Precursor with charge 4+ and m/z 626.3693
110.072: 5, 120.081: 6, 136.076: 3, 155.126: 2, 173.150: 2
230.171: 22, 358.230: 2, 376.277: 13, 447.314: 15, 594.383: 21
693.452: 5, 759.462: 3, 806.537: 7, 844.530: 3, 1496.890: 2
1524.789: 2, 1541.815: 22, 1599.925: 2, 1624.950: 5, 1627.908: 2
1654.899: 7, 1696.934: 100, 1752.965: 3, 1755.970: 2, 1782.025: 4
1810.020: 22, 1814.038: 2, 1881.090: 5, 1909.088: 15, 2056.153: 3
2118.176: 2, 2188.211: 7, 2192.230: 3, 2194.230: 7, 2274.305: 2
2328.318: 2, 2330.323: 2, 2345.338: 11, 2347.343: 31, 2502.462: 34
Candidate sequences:
1) [TMT6plex]-QK[TMT6plex]EYK[TMT6plex]C[Carbamidomethyl]GDLVFAK[TMT6plex] - 0.99
Elemental formula: C103[13C]16H192N22[15N]4O29S | Calculated monoisotopic mass: 2501.4487 Da | Precursor error: -0.3 ppm | Bonds covered: 7 of 12 | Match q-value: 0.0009 | From protein: Hepatoma-derived growth factor (HDGF, P51858)
Peaks accounted for:
m/z 120.081: imm. F
m/z 136.076: imm. Y
m/z 230.171: cleaved tag
m/z 358.230: b1
m/z 376.277: y1
m/z 447.314: y2
m/z 594.383: y3
m/z 693.452: y4
m/z 806.537: y5
m/z 844.530: b3
m/z 1696.934: b8
m/z 1782.025: a9
m/z 1810.020: b9
m/z 1881.090: a10
m/z 1909.088: b10
m/z 2056.153: b11
m/z 2502.462: precursor

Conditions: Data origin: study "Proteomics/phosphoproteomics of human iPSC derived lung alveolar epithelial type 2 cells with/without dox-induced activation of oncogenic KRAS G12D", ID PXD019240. The sample derives from Homo sapiens. Sample conditions: strain: iPSC line with NKX2-1 GFP and SFTPC tdTomato reporters; material: iPSC-derived alveolar epithelial type 2 cells; genotype: doxycycline-inducible KRAS G12D in AAVS1; extract: whole proteome; tmt mix: doxycycline vs vehicle. The protein sample was treated with trypsin for digestion. The mass spectrometer was Q Exactive HF-X. Fragments with a clear isotope pattern were recalculated as singly charged ions.